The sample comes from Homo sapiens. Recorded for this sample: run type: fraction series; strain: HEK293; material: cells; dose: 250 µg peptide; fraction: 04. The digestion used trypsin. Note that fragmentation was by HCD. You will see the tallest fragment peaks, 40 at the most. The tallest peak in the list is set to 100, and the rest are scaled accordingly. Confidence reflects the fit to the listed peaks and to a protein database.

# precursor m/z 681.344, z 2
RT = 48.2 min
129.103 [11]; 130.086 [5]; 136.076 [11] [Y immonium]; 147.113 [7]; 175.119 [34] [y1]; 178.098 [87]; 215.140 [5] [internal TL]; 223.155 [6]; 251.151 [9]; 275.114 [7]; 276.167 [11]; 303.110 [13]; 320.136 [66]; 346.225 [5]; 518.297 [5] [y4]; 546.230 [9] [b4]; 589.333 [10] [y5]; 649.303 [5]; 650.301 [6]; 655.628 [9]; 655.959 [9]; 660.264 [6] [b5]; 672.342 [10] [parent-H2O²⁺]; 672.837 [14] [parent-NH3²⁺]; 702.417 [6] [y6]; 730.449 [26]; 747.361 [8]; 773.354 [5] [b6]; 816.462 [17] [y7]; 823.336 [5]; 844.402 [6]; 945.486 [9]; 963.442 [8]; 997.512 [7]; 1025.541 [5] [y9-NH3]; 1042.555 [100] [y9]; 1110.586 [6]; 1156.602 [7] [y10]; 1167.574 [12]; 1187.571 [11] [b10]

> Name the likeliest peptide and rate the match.
(ac)-YNPENLATLER (confidence 90%)

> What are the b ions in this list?
b4, b5, b6 and b10.

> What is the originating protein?
Eukaryotic translation initiation factor 3 subunit K (EIF3K, Q9UBQ5), residues 21 to 31.

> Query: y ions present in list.
y1, y4, y5, y6, y7, y9 and y10.